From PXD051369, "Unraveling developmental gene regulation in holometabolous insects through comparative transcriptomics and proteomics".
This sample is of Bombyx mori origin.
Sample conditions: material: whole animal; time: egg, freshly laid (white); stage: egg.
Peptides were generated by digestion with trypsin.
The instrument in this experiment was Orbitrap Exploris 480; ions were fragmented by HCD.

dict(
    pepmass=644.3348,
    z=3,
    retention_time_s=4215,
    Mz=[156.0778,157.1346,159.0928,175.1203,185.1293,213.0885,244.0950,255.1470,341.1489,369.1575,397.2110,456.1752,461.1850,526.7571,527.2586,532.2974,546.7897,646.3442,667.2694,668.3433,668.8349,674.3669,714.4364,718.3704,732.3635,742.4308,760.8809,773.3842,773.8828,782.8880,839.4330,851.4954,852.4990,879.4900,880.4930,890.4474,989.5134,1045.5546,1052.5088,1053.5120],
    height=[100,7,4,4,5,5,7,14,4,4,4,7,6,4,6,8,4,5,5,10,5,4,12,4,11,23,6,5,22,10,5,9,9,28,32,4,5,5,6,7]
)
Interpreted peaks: 156.0778 -> y1, 213.0885 -> internal PD, 244.0950 -> internal DQ, 255.1470 -> y2, 341.1489 -> internal PDQ, 456.1752 -> internal PDQD, 526.7571 -> y9(2+), 532.2974 -> b4, 714.4364 -> a6, 742.4308 -> b6, 773.3842 -> b13-H2O(2+), 851.4954 -> a7, 852.4990 -> a7 iso1, 879.4900 -> b7, 1052.5088 -> y9, 1053.5120 -> y9 iso1
Suggested sequence: FRVEPLHPDQDQTLVH (fairly confident, 90%)
Chemical formula: C86H131N25O26; Monoisotopic mass: 1929.9697 Da; Explained intensity: 58%; Bonds covered: 5 of 15; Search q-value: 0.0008; Neutral mass: 1929.983 Da; Termini: one end was not made by the enzyme; Order taken from the database: F1-E4, P5-L6, P8-L14